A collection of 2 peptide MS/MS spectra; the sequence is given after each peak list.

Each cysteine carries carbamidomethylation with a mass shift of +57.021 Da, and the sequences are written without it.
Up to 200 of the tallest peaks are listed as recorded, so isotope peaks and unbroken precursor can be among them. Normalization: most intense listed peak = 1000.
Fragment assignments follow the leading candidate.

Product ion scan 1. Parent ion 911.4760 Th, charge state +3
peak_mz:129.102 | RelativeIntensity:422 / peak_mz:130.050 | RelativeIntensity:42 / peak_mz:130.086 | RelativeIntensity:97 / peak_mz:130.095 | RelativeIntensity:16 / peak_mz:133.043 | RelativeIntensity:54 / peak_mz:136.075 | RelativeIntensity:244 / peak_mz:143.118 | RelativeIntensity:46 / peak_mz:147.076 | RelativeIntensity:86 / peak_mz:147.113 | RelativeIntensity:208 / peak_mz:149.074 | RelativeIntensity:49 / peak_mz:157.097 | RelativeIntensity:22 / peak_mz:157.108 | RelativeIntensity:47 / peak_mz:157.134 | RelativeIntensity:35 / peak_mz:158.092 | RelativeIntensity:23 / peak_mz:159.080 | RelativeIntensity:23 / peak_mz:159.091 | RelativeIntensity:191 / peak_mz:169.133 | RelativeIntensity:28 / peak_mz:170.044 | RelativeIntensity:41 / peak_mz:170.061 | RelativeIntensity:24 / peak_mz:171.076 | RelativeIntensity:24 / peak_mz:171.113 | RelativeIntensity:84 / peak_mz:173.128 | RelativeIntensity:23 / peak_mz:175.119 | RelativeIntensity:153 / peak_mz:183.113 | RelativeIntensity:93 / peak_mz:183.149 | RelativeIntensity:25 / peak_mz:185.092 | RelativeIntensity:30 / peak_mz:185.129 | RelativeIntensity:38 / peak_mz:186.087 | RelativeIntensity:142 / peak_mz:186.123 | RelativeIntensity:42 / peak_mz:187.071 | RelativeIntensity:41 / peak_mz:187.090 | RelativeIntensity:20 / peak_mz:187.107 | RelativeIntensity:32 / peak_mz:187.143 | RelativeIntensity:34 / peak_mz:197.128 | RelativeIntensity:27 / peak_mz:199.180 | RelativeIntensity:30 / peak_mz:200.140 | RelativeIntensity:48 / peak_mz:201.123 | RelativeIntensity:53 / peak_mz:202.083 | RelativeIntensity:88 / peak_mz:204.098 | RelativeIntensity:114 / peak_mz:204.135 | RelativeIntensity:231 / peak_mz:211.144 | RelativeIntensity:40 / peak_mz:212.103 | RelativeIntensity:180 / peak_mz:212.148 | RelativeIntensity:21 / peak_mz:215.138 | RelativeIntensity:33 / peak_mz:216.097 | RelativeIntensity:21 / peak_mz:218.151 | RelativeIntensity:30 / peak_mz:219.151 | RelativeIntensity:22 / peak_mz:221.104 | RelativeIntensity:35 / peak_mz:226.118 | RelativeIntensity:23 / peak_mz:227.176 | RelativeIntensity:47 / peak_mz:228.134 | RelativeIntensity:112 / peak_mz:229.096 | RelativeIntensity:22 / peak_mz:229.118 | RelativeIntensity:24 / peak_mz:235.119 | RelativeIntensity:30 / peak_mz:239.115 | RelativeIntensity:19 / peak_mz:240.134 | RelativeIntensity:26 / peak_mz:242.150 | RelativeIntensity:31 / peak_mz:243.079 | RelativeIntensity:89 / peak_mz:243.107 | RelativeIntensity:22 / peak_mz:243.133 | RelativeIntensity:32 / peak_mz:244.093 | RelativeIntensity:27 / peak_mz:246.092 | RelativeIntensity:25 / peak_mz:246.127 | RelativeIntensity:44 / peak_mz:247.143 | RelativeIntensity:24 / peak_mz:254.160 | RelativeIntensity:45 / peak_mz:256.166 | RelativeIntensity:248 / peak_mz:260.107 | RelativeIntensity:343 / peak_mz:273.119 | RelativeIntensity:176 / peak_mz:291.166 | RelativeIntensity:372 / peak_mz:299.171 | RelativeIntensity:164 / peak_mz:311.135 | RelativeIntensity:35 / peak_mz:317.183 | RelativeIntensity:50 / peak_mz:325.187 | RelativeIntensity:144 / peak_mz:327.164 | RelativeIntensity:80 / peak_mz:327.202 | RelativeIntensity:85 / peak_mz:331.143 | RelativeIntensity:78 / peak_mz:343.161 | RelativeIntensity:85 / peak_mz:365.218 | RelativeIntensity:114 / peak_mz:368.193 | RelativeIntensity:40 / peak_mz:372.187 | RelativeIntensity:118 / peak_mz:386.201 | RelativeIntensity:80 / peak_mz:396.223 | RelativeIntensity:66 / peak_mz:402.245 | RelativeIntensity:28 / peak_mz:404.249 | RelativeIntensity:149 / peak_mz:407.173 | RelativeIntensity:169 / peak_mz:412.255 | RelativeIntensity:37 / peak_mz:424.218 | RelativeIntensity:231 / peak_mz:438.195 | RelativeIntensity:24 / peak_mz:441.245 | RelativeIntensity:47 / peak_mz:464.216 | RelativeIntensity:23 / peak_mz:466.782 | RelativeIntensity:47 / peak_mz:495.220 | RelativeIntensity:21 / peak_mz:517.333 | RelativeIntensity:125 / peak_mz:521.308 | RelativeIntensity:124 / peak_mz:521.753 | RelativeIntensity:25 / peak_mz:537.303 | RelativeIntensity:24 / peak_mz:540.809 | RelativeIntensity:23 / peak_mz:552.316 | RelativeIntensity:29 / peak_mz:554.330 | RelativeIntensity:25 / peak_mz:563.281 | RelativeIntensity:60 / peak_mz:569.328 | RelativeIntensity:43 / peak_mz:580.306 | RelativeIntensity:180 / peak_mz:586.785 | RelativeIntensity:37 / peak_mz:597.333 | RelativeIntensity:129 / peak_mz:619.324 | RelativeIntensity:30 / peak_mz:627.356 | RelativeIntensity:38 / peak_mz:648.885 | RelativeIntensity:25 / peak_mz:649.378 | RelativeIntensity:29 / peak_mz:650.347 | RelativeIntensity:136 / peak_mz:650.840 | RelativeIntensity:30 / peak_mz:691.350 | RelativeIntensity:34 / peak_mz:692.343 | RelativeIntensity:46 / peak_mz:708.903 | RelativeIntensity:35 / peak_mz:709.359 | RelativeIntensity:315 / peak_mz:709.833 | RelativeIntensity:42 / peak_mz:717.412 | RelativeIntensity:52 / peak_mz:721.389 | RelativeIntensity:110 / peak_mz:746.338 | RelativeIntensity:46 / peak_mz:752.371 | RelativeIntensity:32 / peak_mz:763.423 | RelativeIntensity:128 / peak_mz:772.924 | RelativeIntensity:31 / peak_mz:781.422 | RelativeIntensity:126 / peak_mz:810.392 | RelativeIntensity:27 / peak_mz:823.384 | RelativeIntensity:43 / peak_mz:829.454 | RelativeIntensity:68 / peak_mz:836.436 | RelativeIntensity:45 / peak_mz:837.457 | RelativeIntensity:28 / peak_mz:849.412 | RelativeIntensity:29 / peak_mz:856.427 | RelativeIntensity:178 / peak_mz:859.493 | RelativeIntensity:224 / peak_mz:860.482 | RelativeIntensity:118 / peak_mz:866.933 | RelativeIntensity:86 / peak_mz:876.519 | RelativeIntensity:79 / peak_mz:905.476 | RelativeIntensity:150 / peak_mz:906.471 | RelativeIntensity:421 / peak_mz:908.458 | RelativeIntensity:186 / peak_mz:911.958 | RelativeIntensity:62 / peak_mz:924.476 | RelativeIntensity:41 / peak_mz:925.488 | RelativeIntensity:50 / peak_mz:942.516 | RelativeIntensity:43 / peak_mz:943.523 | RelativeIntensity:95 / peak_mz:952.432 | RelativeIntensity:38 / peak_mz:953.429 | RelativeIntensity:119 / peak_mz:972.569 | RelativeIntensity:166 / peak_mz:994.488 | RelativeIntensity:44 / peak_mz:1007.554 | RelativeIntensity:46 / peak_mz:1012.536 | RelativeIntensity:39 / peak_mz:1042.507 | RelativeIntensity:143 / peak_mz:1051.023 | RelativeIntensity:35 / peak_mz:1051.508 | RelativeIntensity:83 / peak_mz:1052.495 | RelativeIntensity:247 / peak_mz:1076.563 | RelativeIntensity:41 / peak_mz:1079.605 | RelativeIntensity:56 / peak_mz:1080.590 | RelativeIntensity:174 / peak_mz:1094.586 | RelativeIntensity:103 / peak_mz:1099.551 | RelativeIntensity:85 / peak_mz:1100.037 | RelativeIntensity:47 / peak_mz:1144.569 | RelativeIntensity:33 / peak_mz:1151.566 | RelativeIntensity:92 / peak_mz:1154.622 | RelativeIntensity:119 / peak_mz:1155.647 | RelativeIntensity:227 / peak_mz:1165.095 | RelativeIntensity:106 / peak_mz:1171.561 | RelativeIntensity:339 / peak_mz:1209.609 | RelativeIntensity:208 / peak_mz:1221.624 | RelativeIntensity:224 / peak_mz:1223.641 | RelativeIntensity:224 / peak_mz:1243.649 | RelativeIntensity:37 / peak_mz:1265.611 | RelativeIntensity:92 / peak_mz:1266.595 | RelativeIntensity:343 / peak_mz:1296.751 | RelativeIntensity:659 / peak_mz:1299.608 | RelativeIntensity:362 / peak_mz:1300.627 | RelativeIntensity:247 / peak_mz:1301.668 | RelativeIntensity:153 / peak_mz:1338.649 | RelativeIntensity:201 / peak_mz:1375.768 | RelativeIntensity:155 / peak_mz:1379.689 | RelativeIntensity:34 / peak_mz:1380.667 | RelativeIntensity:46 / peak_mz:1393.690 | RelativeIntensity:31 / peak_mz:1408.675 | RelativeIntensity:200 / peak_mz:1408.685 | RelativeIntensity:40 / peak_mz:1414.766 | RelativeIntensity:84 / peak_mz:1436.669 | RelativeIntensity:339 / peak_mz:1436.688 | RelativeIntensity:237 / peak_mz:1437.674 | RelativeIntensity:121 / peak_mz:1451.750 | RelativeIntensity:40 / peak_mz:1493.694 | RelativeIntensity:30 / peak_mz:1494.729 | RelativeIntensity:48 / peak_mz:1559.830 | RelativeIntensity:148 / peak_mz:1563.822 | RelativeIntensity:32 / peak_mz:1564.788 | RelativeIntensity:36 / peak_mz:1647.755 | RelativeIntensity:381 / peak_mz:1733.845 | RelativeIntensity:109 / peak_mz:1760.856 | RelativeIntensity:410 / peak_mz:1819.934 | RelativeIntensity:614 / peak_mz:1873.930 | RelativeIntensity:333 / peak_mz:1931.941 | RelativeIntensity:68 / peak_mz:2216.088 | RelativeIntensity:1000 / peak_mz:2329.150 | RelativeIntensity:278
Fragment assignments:
b20 2216.088
y13 1296.751
y1-H2O 129.102
b15 1760.856
b14 1647.755
y3 291.166
b11 1299.608
b12 1436.669
b10 1171.561
b16 1873.930
b7 709.359
b21 2329.150
y2 204.135
b22^2+ 1221.624
y9 859.493
y1 147.113
a12 1408.675
immonium W 159.091
internal PN 212.103
b8 856.427
y10 972.569
precursor-H2O^3+ 905.476
y4 404.249
internal PNI 325.187
b9 1042.507
y5 517.333
b12 iso1 1437.674
internal NI 228.134
b21^2+ 1165.095
y1-NH3 130.086
internal LS-H2O 183.113
b20-H2O^2+ 1099.551
internal GGLD 343.161
internal IG 171.113
internal LS 201.123
y14^2+ 717.412
internal NI-CO 200.140
b20-NH3^2+ 1100.037
internal II 227.176
internal IG-CO 143.118
b7-NH3 692.343
b2 254.160
b18^2+ 994.488
b12-H2O^2+ 709.833
y2-H2O 186.123
internal AD 187.071
y18^2+ 1012.536
y14-NH3^2+ 708.903
b19^2+ 1051.023
b7-H2O 691.350
y2-NH3 187.107
y15-NH3^2+ 772.924
internal II-CO 199.180
internal HP 235.119
internal PNIIGG 552.316
y16-NH3^2+ 837.457
internal APA 240.134
b9^2+ 521.753
y13^2+ 648.885
internal LD 229.118
internal LS-CO 173.128
Candidate: RPTAPADFWEQHPNIIGGLDLLSGK
Confidence: confident, 99%

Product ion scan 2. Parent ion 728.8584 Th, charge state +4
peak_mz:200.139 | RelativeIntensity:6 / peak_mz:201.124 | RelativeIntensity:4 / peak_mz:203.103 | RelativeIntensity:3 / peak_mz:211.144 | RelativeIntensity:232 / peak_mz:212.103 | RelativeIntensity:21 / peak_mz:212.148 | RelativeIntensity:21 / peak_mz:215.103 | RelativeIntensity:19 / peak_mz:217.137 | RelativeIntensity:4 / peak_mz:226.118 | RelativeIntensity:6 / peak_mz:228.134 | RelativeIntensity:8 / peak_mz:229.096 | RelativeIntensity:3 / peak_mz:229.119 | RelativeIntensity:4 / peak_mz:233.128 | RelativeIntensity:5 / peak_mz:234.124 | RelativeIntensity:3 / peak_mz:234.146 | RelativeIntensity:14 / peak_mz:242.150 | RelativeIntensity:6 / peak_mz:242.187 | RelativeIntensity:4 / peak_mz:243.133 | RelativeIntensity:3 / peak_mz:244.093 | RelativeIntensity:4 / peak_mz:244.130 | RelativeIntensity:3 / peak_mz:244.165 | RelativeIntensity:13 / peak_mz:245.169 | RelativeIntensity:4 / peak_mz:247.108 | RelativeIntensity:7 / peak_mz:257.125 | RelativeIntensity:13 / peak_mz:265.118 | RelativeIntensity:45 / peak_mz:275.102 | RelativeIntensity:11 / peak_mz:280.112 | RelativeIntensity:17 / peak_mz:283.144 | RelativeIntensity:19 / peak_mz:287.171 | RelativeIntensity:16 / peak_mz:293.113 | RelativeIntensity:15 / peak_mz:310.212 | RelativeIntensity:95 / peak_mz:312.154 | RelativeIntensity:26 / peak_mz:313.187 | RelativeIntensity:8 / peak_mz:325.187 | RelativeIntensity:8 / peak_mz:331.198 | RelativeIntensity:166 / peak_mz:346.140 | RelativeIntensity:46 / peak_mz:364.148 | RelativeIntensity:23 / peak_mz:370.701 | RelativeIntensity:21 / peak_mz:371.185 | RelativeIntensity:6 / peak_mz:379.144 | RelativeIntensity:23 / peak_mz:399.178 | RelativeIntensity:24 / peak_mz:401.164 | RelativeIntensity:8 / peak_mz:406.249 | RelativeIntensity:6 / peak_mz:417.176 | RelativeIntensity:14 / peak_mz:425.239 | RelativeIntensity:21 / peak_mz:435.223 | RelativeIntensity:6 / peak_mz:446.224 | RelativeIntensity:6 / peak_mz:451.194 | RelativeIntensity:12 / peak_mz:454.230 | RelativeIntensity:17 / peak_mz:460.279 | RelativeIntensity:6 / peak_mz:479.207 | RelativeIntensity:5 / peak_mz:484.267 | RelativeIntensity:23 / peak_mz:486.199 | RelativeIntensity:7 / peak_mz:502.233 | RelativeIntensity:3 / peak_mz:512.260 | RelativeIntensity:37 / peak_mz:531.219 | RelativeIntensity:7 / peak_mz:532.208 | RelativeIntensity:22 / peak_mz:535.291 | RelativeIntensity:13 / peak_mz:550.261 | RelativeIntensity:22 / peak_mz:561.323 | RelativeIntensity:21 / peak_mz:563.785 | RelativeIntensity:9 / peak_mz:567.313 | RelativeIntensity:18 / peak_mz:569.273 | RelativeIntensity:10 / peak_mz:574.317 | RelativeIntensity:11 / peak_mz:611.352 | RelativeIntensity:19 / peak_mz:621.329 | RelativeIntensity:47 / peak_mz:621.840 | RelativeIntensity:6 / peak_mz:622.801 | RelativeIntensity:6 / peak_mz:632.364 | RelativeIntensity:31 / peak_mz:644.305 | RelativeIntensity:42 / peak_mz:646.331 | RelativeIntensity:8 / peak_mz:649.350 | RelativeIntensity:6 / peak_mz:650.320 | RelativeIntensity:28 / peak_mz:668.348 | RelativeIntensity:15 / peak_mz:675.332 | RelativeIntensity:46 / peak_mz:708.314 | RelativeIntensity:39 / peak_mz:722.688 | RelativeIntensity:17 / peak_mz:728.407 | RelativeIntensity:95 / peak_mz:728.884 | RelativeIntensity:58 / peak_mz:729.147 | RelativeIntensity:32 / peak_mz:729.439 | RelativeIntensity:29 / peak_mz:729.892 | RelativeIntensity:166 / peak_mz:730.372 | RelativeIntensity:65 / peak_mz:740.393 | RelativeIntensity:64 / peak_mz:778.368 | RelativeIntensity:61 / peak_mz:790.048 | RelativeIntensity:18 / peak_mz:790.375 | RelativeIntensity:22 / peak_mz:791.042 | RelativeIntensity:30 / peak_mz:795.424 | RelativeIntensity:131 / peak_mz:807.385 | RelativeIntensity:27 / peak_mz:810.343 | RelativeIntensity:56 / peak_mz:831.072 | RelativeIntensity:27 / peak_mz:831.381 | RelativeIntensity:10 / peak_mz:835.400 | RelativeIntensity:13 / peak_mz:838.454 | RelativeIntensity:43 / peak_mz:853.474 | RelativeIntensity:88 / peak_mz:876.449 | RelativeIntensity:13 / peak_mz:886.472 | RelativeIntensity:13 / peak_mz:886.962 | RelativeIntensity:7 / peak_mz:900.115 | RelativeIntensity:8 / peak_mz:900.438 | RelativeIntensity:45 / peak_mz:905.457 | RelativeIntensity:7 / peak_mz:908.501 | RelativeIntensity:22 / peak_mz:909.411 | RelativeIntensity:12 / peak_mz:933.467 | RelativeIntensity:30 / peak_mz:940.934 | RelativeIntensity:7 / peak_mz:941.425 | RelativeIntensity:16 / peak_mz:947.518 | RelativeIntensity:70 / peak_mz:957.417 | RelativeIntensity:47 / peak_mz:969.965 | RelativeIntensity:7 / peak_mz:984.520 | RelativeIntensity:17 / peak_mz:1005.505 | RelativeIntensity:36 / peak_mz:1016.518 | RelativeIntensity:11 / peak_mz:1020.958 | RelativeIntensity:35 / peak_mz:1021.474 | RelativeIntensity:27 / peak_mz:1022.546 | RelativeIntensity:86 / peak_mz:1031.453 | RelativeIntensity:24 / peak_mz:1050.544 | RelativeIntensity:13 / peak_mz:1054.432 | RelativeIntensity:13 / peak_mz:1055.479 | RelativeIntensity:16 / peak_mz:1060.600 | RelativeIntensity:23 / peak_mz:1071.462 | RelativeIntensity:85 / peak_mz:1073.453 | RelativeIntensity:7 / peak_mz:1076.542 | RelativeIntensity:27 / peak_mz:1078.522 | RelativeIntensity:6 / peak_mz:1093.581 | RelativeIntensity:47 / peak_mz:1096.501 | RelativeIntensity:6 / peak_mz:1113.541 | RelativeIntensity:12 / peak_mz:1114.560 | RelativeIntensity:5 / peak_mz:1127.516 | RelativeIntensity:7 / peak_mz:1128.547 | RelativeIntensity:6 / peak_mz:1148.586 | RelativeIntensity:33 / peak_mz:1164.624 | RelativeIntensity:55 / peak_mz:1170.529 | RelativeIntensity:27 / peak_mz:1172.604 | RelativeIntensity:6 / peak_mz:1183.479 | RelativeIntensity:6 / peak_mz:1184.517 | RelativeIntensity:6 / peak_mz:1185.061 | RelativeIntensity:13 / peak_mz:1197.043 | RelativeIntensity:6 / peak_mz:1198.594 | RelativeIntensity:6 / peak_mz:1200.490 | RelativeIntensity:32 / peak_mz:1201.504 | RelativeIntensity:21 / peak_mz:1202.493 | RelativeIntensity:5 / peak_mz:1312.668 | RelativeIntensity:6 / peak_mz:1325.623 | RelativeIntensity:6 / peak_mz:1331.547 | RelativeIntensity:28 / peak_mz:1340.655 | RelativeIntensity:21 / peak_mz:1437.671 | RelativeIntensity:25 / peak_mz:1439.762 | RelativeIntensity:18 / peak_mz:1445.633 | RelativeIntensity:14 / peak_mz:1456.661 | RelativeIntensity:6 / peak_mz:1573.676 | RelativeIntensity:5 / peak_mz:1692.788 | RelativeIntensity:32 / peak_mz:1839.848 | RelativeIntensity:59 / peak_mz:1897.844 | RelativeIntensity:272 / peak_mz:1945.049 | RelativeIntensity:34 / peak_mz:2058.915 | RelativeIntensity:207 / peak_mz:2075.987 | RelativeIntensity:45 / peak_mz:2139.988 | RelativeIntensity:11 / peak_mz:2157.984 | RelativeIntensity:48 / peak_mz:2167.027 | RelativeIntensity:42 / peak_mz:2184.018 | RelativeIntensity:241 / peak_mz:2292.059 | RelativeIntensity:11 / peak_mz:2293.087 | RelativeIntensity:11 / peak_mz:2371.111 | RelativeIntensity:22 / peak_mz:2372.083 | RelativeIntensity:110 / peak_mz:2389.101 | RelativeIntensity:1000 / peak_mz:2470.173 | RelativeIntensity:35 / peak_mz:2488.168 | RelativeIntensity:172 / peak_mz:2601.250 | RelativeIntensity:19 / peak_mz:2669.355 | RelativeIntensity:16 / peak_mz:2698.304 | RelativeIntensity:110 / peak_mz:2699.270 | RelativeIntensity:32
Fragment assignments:
y20 2389.101
internal PL 211.144
y21 2488.168
y3 331.198
y23 2698.304
y20-NH3 2372.083
internal VPL 310.212
y13^2+ 778.368
y15 1839.848
y23^4+ 675.332
y17 2075.987
y21-H2O 2470.173
y14 1692.788
y9-H2O 1076.542
b3 312.154
y20-H2O 2371.111
internal PTDHV 550.261
b4 425.239
internal PL iso1 212.148
y23-H2O^2+ 1340.655
y22 2601.250
b2 215.103
y2 234.146
internal PTDH 451.194
y5 574.317
y19 2292.059
y3-H2O 313.187
y23^3+ 900.115
y16^2+ 969.965
y4 446.224
y11 1325.623
y12 1456.661
internal KD 244.130
Candidate: DVPLVPTDHVFHVMACYNKDKDPSK
Confidence: probable, 90%

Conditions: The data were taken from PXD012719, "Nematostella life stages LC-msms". The material is from Nematostella vectensis. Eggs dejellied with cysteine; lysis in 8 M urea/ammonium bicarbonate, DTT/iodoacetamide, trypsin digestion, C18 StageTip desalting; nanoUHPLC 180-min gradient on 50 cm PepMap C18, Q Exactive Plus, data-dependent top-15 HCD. Enzymatic digestion was performed using trypsin. Fragments with a clear isotope pattern were recalculated as singly charged ions.